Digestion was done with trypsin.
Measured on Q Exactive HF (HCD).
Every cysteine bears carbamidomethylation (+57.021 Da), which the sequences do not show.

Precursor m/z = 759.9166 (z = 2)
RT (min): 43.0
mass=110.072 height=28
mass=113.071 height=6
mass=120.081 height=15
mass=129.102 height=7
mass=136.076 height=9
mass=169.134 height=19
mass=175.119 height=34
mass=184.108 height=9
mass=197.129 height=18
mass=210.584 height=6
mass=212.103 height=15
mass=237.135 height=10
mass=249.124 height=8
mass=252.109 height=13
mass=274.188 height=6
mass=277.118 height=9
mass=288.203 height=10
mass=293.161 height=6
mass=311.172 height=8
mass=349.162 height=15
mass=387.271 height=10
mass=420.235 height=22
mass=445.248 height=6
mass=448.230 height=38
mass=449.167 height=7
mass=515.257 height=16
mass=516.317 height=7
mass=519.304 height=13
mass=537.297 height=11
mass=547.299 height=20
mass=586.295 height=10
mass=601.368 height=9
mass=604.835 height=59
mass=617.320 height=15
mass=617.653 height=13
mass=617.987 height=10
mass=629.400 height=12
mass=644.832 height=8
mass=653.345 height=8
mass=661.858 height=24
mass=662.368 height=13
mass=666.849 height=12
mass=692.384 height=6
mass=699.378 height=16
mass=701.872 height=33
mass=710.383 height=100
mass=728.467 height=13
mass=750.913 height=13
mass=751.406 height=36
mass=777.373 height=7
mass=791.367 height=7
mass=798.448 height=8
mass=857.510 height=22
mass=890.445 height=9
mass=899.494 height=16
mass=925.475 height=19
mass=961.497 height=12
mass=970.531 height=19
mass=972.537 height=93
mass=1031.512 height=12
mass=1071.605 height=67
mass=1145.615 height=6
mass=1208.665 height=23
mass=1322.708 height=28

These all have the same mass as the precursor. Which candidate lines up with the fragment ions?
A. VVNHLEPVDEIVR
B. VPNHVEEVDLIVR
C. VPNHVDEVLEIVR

Option C: VPNHVDEVLEIVR.

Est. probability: 0.99
Interpreted peaks: 110.072 -> imm. H | 169.134 -> a2 | 175.119 -> y1 | 184.108 -> internal PN-CO | 197.129 -> b2 | 212.103 -> internal PN | 237.135 -> internal HV | 252.109 -> internal NH | 274.188 -> y2 | 293.161 -> b3-H2O | 311.172 -> b3 | 349.162 -> internal PNH | 387.271 -> y3 | 420.235 -> a4 | 448.230 -> b4 | 516.317 -> y4 | 519.304 -> a5 | 547.299 -> b5 | 604.835 -> y10++ | 629.400 -> y5 | 653.345 -> y11-NH3++ | 661.858 -> y11++ | 701.872 -> y12-NH3++ | 710.383 -> y12++ | 728.467 -> y6 | 750.913 -> prec-H2O++ | 751.406 -> prec-NH3++ | 791.367 -> b7 | 857.510 -> y7 | 890.445 -> b8 | 972.537 -> y8 | 1071.605 -> y9 | 1208.665 -> y10 | 1322.708 -> y11